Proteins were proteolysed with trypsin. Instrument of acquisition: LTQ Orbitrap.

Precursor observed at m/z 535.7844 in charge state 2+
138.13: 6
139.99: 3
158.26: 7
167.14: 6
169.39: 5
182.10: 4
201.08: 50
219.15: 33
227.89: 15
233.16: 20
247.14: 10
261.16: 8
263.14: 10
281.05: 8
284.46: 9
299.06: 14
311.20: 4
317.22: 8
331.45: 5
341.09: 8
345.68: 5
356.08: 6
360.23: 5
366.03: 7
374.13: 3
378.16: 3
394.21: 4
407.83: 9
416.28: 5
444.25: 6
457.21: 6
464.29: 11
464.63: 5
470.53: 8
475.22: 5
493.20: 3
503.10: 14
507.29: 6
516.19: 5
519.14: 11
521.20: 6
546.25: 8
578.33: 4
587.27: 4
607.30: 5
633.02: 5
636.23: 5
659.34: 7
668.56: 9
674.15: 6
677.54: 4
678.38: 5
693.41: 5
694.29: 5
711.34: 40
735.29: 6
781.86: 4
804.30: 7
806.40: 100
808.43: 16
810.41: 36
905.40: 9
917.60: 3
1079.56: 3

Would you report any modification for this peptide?
No modifications to list.

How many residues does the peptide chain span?
9 residues.

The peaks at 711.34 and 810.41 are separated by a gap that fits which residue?
The spacing comes out at 99.07. That corresponds to valine (V), residue mass 99.07.

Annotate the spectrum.
233.16 -> a2; 261.16 -> b2; 263.14 -> y2; 360.23 -> b3; 378.16 -> y3; 693.41 -> b6; 711.34 -> y6; 808.43 -> b7; 810.41 -> y7

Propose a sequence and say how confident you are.
FLVPHVDPF
Assignment confidence: 0.90